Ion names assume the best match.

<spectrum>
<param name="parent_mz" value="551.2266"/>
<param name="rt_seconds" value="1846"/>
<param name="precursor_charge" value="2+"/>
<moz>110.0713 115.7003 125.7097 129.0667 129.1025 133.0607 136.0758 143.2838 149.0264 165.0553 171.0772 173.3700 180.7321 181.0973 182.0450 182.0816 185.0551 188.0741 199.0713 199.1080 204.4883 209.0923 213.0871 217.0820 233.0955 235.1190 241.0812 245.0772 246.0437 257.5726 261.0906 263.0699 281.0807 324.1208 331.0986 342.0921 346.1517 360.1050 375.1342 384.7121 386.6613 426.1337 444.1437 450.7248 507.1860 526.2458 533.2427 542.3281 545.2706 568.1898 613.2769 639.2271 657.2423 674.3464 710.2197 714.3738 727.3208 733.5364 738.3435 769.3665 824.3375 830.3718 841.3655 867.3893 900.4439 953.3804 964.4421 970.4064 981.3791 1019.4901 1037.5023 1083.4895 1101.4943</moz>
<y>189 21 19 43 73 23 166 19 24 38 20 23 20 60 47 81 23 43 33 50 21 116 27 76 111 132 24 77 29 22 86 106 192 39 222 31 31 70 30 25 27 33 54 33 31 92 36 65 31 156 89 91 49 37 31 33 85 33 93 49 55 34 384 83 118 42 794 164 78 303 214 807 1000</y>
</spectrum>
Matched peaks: y1 = 182.0816; y4 = 526.2458; y5 = 613.2769; y6 = 727.3208; y7 = 841.3655; y8 = 970.4064; b2 = 261.0906; b3 = 375.1342; y7-NH3 = 824.3375; y8-NH3 = 953.3804; a2 = 233.0955; immonium Y = 136.0758
Top candidate: MENNSGRMY [0.99]
Chemical formula: C43H68N14O16S2
Mass error: +0.7 ppm
Share of listed intensity explained: 18%
Bond coverage: 6 of 8
Source protein: Ras and Rab interactor 2 (RIN2, Q8WYP3)
Location: 685-693
Taxon: Homo sapiens
Observed mass: 1100.439 Da
Stretches of unproven order: G6-M8

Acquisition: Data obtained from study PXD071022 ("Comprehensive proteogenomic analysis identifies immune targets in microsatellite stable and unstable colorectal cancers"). Organism of origin: Homo sapiens. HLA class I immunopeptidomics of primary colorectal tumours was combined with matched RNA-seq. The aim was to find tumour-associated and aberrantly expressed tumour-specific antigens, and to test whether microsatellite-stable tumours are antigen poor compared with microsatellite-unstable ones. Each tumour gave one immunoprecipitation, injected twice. The sample: material: primary tumor tissue (rectum); clinical group: rectum adenocarcinoma; extract: HLA class I peptides (W6/32 immunoprecipitation). No protease step here; the peptides were measured undigested. These spectra were measured on Orbitrap Ascend.